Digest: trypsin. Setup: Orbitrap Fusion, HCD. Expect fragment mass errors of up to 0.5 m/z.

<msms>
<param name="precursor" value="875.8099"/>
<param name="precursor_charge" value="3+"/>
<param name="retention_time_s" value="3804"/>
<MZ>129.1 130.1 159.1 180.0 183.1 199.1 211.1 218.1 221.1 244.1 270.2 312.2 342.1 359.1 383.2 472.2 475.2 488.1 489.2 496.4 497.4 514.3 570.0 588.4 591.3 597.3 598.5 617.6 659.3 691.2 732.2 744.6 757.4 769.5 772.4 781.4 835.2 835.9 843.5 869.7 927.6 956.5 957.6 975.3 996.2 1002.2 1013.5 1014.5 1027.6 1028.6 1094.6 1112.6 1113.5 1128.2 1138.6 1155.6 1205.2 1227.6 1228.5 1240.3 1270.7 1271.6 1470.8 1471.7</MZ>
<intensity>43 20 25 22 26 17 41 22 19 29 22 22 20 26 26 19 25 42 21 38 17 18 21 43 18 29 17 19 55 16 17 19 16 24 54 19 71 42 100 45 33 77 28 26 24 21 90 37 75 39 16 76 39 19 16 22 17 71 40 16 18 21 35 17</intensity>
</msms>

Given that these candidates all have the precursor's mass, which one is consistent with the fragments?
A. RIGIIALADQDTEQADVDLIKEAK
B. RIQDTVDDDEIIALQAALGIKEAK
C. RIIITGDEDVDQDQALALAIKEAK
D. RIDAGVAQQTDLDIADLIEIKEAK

Result: C, RIIITGDEDVDQDQALALAIKEAK. Matched b and y ion counts: 6 for A, 8 for B, 24 for C and 11 for D.

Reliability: secure, 99%
Labelled peaks:
y2: 218.1
y4: 475.2
y5: 588.4
y6: 659.3
y7: 772.4
y8: 843.5
y9: 956.5
y10: 1027.6
y10^2: 514.3
y11: 1155.6
y12: 1270.7
y14^2: 757.4
b2: 270.2
b3: 383.2
b4: 496.4
b5: 597.3
b7: 769.5
b9: 1013.5
b10: 1112.6
b11: 1227.6
b13: 1470.8
b15^2: 835.2
b17^2: 927.6
b23^2: 1240.3
y11-NH3: 1138.6
b10-H2O: 1094.6
a1: 129.1
b4 isotope: 497.4
y9 isotope: 957.6
b9 isotope: 1014.5
y10 isotope: 1028.6
b10 isotope: 1113.5
b11 isotope: 1228.5
b13 isotope: 1471.7